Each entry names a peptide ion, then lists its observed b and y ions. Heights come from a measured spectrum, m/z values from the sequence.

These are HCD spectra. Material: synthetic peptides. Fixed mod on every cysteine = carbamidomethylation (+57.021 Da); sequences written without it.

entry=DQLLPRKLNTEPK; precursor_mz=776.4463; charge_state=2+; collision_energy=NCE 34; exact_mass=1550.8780
#	mass/charge	Rel. Int.	assignment
1	147.113	2300	y_1
2	244.093	6299	b_2
3	244.166	10000	y_2
4	357.177	3101	b_3
5	373.208	200	y_3
6	470.261	200	b_4
7	474.256	200	y_4
8	541.819	300	y_9++
9	588.299	300	y_5
10	598.362	200	y_10++
11	654.867	500	b_11++
12	703.394	200	b_12++
13	718.933	1300	y_12++
14	723.415	200	b_6
15	851.510	100	b_7
16	964.594	300	b_8
17	1078.637	300	b_9
18	1082.632	1300	y_9
19	1179.684	300	b_10
20	1195.716	300	y_10
21	1308.727	2800	b_11
//

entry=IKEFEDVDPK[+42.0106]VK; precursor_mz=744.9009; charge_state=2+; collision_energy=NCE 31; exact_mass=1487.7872
#	mass/charge	Rel. Int.	assignment
1	147.113	500	y_1
2	242.186	1700	b_2
3	246.181	500	y_2
4	371.229	1700	b_3
5	416.287	300	y_3
6	513.340	10000	y_4
7	518.297	300	b_4
8	628.366	900	y_5
9	647.340	300	b_5
10	688.359	2500	y_11++
11	727.435	900	y_6
12	762.367	400	b_6
13	842.462	1300	y_7
14	861.435	300	b_7
15	971.504	1400	y_8
16	976.462	1500	b_8
17	1118.573	2500	y_9
18	1243.620	400	b_10
19	1247.615	3501	y_10
20	1342.689	100	b_11
//

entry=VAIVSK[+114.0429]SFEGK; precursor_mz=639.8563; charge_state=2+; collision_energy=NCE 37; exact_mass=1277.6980
#	mass/charge	Rel. Int.	assignment
1	147.113	800	y_1
2	171.113	7002	b_2
3	204.134	3501	y_2
4	284.197	3899	b_3
5	333.177	1400	y_3
6	383.265	300	b_4
7	448.727	500	y_7++
8	480.245	2900	y_4
9	498.261	700	y_8++
10	567.277	6201	y_5
11	809.415	2700	y_6
12	896.447	10000	y_7
13	995.516	7300	y_8
14	1108.600	1500	y_9
15	1179.637	700	y_10
//

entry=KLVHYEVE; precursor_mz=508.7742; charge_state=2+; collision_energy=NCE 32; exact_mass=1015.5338
#	mass/charge	Rel. Int.	assignment
1	148.060	8799	y_1
2	239.660	400	b_4++
3	242.186	500	b_2
4	247.129	5898	y_2
5	321.192	1200	b_5++
6	341.255	1300	b_3
7	385.713	10000	b_6++
8	435.248	2900	b_7++
9	478.314	4900	b_4
10	539.235	600	y_4
11	641.377	1801	b_5
12	676.294	1899	y_5
13	770.420	7798	b_6
14	775.362	800	y_6
15	869.488	2700	b_7
16	888.446	800	y_7
//

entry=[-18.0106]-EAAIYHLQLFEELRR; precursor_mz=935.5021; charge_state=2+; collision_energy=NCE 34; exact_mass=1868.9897
#	mass/charge	Rel. Int.	assignment
1	175.119	10000	y_1
2	254.114	400	b_3
3	331.220	400	y_2
4	367.198	6099	b_4
5	444.304	1700	y_3
6	530.261	1500	b_5
7	573.347	1500	y_4
8	602.346	700	y_9++
9	667.320	7402	b_6
10	670.875	3201	y_10++
11	702.389	600	y_5
12	752.407	3601	y_11++
13	780.404	2900	b_7
14	808.949	500	y_12++
15	844.468	600	y_13++
16	849.458	1400	y_6
17	908.462	3000	b_8
18	962.542	1300	y_7
19	1021.547	1600	b_9
20	1090.600	1899	y_8
21	1168.615	800	b_10
22	1203.684	1700	y_9
23	1297.658	800	b_11
24	1340.743	1000	y_10
25	1426.700	600	b_12
26	1503.807	400	y_11
27	1695.885	900	b_14
//

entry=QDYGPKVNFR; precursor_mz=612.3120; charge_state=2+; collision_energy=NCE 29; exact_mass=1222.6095
#	mass/charge	Rel. Int.	assignment
1	175.119	1600	y_1
2	244.093	1500	b_2
3	322.187	200	y_2
4	380.727	1801	y_6++
5	407.156	700	b_3
6	409.238	1700	y_7++
7	436.230	1300	y_3
8	490.769	10000	y_8++
9	535.299	1899	y_4
10	548.283	1400	y_9++
11	663.394	300	y_5
12	760.446	3101	y_6
13	817.468	3000	y_7
14	980.531	1899	y_8
15	1049.505	300	b_9
//

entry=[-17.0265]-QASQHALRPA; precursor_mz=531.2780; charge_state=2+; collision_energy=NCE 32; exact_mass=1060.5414
#	mass/charge	Rel. Int.	assignment
1	183.076	300	b_2
2	187.108	3999	y_2
3	270.108	800	b_3
4	332.698	5400	y_6++
5	343.209	3101	y_3
6	438.228	5098	b_8++
7	440.243	1100	y_8++
8	456.293	5000	y_4
9	475.762	200	y_9++
10	486.754	400	b_9++
11	527.330	10000	y_5
12	535.226	3899	b_5
13	606.263	2700	b_6
14	664.389	5898	y_6
15	719.347	1300	b_7
16	792.448	300	y_7
17	875.448	2200	b_8
18	879.480	200	y_8
//

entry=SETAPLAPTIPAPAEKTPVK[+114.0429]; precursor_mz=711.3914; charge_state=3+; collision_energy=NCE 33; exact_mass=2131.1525
#	mass/charge	Rel. Int.	assignment
1	217.082	6699	b_2
2	261.156	5298	y_1
3	318.130	4299	b_3
4	360.224	700	y_2
5	389.167	1100	b_4
6	457.277	7798	y_3
7	486.219	400	b_5
8	492.280	9399	y_8++
9	527.798	700	y_9++
10	558.325	2200	y_4
11	576.325	2000	y_10++
12	599.304	800	b_6
13	632.867	700	y_11++
14	670.341	2000	b_7
15	686.420	1400	y_5
16	731.917	1400	y_13++
17	767.435	500	y_14++
18	815.462	1600	y_6
19	868.441	600	b_9
20	872.504	900	y_16++
21	886.499	1700	y_7
22	981.525	400	b_10
23	983.552	7402	y_8
24	1054.589	900	y_9
25	1151.642	10000	y_10
26	1264.726	300	y_11
27	1365.774	100	y_12
28	1462.826	1300	y_13
29	1533.864	200	y_14
//